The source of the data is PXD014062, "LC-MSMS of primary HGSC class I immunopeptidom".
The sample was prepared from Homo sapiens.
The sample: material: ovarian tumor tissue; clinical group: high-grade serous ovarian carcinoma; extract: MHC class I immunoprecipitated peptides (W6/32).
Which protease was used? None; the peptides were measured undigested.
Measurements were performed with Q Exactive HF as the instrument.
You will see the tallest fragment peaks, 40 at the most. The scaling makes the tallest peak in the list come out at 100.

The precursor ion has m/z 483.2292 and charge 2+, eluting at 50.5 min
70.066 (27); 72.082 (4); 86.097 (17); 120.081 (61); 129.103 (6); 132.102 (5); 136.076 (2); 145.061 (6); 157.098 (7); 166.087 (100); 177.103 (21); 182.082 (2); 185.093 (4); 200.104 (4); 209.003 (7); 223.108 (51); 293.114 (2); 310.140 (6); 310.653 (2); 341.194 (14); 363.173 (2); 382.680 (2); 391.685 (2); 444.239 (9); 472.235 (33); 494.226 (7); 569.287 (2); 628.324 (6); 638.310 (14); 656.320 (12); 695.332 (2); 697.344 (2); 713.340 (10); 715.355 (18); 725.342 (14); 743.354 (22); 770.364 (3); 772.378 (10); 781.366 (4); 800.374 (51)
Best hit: SPRMPSSGF
ID confidence: confident
Modifications: none
Formula: C41H64N12O13S
Calculated mass: 964.4437 Da
Precursor error: +0.2 ppm
Intensity explained: 84%
Organism: Homo sapiens
Residues whose order the peaks leave open: S1-P2
Labelled peaks: [(70.066, "Imm-P"), (120.081, "Imm-F"), (145.061, "int SG"), (157.098, "a2"), (166.087, "y1"), (185.093, "b2"), (223.108, "y2"), (310.140, "y3"), (341.194, "b3"), (363.173, "b7-H2O++"), (391.685, "b8-H2O++"), (444.239, "a4"), (472.235, "b4"), (494.226, "y5"), (569.287, "b5"), (628.324, "a6"), (638.310, "b6-H2O"), (656.320, "b6"), (715.355, "a7"), (725.342, "b7-H2O"), (743.354, "b7"), (772.378, "a8"), (781.366, "y7"), (800.374, "b8")]